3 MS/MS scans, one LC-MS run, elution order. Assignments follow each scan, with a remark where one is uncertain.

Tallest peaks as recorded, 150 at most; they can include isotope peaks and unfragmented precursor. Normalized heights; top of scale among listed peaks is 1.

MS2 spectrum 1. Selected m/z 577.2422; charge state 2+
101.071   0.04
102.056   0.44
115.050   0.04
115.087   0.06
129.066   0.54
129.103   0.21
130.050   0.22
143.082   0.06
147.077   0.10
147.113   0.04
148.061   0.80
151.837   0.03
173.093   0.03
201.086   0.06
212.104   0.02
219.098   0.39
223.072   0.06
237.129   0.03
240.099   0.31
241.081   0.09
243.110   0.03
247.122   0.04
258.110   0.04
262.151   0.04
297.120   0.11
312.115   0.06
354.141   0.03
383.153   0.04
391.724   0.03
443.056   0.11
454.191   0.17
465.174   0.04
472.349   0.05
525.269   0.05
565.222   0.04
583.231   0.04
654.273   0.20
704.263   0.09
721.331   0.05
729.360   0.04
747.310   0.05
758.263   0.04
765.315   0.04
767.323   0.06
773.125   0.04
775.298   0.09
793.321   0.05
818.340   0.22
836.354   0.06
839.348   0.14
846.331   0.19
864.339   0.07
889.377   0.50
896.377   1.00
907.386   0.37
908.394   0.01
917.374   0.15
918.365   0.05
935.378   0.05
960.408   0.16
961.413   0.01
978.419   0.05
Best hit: EQGGQAEAAAAE, carrying a sodium ion in place of a proton (+21.982 Da) at an undetermined site
Confidence: 0.90
Explained peaks: 896.38 y10, 148.06 y1, 102.06 a1, 219.10 y2, 907.39 a10, 240.10 b2-H2O, 130.05 y1-H2O, 654.27 y7, 846.33 b9-H2O, 917.37 b10-H2O, 839.35 y9, 297.12 b3-H2O, 704.26 b7-H2O, 241.08 b2-NH3, 775.30 b8-H2O, 864.34 b9, 143.08 int(AA), 836.35 a9, 115.09 int(AA-CO), 201.09 y2-H2O, 918.37 b10-NH3, 935.38 b10, 793.32 b8, 765.32 y8-NH3, 583.23 y6, 258.11 b2, 101.07 Imm-Q, 565.22 y6-H2O, 115.05 int(GG), 243.11 int(QGG), 354.14 b4-H2O, 908.39 a10 13C

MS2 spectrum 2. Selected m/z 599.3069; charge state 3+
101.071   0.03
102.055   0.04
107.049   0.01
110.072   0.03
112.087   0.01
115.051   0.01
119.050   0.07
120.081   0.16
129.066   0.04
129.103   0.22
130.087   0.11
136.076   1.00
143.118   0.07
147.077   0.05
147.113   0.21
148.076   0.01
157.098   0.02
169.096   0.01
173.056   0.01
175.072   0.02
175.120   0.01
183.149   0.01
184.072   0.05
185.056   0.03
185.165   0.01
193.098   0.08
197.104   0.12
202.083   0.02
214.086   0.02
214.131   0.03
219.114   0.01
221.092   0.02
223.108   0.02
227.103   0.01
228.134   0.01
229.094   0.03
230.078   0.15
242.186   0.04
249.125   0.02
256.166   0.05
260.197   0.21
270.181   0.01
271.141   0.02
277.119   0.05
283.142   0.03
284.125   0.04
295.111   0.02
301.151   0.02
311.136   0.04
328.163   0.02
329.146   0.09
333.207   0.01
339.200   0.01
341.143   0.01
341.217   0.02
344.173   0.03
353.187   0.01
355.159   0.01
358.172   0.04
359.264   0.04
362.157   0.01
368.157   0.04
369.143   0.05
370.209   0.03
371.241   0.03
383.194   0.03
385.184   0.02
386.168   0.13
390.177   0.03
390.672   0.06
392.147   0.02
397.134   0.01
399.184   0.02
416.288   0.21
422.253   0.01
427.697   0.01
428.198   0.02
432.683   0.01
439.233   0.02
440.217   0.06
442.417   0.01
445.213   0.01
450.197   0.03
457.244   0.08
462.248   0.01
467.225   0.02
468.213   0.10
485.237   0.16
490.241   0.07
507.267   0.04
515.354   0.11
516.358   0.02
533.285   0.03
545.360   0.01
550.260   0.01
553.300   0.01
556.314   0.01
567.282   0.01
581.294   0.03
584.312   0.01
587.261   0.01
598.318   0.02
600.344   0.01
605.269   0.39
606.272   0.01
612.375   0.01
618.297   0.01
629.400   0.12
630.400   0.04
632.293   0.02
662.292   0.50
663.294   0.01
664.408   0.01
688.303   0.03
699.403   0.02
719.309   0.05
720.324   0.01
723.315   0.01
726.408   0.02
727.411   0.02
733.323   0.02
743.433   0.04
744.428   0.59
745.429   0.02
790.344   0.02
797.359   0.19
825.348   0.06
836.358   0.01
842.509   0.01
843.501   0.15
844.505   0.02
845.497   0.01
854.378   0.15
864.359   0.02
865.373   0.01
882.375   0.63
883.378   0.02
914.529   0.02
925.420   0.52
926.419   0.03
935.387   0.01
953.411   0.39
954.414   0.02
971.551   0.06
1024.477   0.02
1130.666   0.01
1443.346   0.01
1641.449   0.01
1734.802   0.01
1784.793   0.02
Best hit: GRFEDGYGAVN(deam)NVGVIK
Confidence: 0.98
Modified residues: deamidation on N11
Molecular formula: C79H122N22O26
Monoisotopic mass: 1794.8901 Da
Error: +4.9 ppm
Explained peaks: 136.08 Imm-Y, 882.38 b8, 744.43 y7, 925.42 a9, 662.29 b6, 953.41 b9, 605.27 b5, 129.10 y1-H2O, 260.20 y2, 147.11 y1, 416.29 y4, 797.36 a7, 120.08 Imm-F, 854.38 a8, 843.50 y8, 230.08 int(N(deam)N), 386.17 int(N(deam)NVG), 629.40 y6, 197.10 b2-NH3, 515.35 y5, 130.09 y1-NH3, 468.21 b9-H2O^2+, 329.15 int(VN(deam)N), 193.10 int(GY-CO), 490.24 b4, 825.35 b7, 971.55 y10, 256.17 int(VGV), 277.12 int(FE), 359.26 y3, 129.07 int(GA), 102.06 Imm-E, 630.40 y6 13C, 242.19 y2-H2O, 101.07 int(GA-CO), 214.13 b2, 344.17 b3-NH3, 370.21 int(NVGV), 926.42 a9 13C, 202.08 int(N(deam)N-CO), 844.51 y8 13C, 221.09 int(GY), 745.43 y7 13C, 954.41 b9 13C, 864.36 b8-H2O, 271.14 int(NVG), 914.53 y9, 516.36 y5 13C, 392.15 int(FED), 883.38 b8 13C, 249.13 int(FE-CO), 157.10 int(VG), 462.25 a4, 587.26 b5-H2O, 612.38 y6-NH3, 228.13 int(GAV), 432.68 b8-H2O^2+, 112.09 Imm-R-NH3, 333.21 a3, 422.25 y8^2+, 173.06 int(DG), 270.18 int(GVI), 935.39 b9-H2O, 663.29 b6 13C, 606.27 b5 13C

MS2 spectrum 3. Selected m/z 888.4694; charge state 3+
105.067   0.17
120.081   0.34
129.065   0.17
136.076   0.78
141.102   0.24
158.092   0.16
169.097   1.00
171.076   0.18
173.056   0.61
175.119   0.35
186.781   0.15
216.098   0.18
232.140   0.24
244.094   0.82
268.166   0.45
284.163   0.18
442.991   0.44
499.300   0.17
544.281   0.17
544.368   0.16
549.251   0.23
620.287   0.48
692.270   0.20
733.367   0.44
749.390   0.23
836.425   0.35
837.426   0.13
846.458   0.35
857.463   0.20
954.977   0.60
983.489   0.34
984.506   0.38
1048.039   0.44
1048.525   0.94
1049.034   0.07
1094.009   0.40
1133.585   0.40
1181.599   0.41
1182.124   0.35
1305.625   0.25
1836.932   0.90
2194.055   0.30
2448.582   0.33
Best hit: TSLPAVWAGGDIVLGASTVILAMGEGR with a sodium ion in place of a proton (+21.982 Da) (unlocalised)
Confidence: 0.40
Explained peaks: 244.09 int(GEG), 954.98 y20^2+, 620.29 y6, 268.17 int(PAV), 1048.04 y21^2+, 733.37 y7, 1181.60 y24^2+, 1133.59 y11, 175.12 y1, 846.46 y8, 232.14 y2, 549.25 y5, 284.16 b3-H2O, 171.08 b2-H2O, 216.10 int(GAS), 158.09 y1-NH3

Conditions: Sample details: material: cell pellet. For digestion, trypsin was used. Mass spectrometer used: Q Exactive.